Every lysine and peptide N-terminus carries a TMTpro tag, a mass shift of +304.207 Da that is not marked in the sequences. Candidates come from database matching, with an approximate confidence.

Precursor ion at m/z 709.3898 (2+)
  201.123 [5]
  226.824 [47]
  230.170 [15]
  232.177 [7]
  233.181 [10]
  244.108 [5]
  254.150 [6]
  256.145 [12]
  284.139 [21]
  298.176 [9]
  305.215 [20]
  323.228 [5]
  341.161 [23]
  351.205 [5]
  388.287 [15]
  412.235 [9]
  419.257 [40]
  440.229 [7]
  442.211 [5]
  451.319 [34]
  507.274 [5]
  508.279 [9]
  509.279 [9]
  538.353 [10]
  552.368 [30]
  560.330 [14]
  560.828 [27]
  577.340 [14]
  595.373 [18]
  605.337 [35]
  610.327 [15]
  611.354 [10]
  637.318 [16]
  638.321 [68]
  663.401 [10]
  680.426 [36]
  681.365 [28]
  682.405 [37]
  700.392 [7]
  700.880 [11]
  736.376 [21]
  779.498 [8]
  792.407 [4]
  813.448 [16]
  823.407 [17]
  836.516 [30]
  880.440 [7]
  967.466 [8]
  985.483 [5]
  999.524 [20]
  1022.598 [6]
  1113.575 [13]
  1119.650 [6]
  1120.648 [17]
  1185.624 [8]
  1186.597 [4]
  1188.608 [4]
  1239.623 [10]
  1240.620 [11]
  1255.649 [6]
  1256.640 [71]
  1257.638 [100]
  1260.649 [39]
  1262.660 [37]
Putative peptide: NWMSGSK
Confidence: very strong
Mods: only the fixed ones | Elemental formula: C50[13C]14H102N12[15N]4O17S | Theoretical neutral mass: 1416.7681 Da | Error: -2.1 ppm | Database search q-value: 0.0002 | Species: Bdellovibrio bacteriovorus | Precursor neutral mass: 1416.765 Da | Order taken from the database: none
Explained peaks: cleaved tag = 305.215, b1 = 419.257, y1 = 451.319, y2 = 538.353, a2 = 577.340, y3 = 595.373, b2 = 605.337, y4 = 682.405, prec-H2O²⁺ = 700.392, prec-NH3²⁺ = 700.880, b3 = 736.376, y5 = 813.448, b4 = 823.407, b6 = 967.466, y6 = 999.524

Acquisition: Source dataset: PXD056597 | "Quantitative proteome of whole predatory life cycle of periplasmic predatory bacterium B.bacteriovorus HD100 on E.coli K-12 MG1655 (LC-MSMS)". Taxon: Bdellovibrio bacteriovorus HD100. Conditions of this sample: strain: HD100 and K-12 MG1655; material: cell pellet; genotype: wild type; medium: Ca/HEPES buffer. The proteins were cleaved with trypsin. Data were collected on Orbitrap Fusion Lumos.